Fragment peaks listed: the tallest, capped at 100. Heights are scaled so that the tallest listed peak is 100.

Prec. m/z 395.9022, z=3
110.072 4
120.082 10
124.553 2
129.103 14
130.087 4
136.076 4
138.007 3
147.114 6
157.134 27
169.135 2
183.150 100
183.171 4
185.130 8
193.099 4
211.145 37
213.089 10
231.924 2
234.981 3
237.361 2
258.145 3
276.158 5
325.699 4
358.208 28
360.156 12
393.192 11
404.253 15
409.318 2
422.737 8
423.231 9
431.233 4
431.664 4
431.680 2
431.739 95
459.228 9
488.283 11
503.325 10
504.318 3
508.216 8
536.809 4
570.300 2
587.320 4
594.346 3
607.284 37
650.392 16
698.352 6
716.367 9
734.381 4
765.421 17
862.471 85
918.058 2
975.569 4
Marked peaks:
147.114  y1 +K
276.158  y2 +E
404.253  y3 +K
503.325  y4 +V
650.392  y5 +F
325.699  y5^2+
765.421  y6 +D
862.471  y7 +P
431.739  y7^2+
488.283  y8^2+ +L
536.809  y9^2+ +P
358.208  y9^3+
211.145  b2 +IP
129.103  y1-18
130.087  y1-17
258.145  y2-18
422.737  y7-18^2+
423.231  y7-17^2+
183.150  a2
213.089  int. PD
360.156  int. PDF
459.228  int. PDFV
570.300  int. PLPDF
587.320  int. PDFVK
716.367  int. PDFVKE
120.082  imm F
Best match: IPLPDFVKEK
Match probability: 0.99
PTMs: none | Mass error: +3.6 ppm | Cleavages seen: 9 of 9 | Protein: TolC family protein (C3Y92_18560, A0A4V0YRA6) | Protein positions: 68-77 | Order not shown by the fragments: none

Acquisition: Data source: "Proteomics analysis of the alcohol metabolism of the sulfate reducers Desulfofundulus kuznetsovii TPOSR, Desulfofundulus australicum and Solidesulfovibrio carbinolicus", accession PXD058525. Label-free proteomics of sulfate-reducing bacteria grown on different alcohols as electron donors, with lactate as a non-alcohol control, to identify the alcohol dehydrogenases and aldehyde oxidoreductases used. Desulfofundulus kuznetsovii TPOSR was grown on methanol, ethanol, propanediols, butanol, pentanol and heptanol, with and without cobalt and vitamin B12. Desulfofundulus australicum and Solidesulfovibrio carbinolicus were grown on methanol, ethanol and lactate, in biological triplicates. Experimental condition: material: cells; genotype: wild type; treatment: electron donor: methanol; dose: 20 mM; medium: sulfate basal medium with cobalt and vitamin B12; time: mid-exponential phase. Proteins were subjected to digestion with trypsin. The instrument in this experiment was Orbitrap Exploris 480; ions were fragmented by HCD.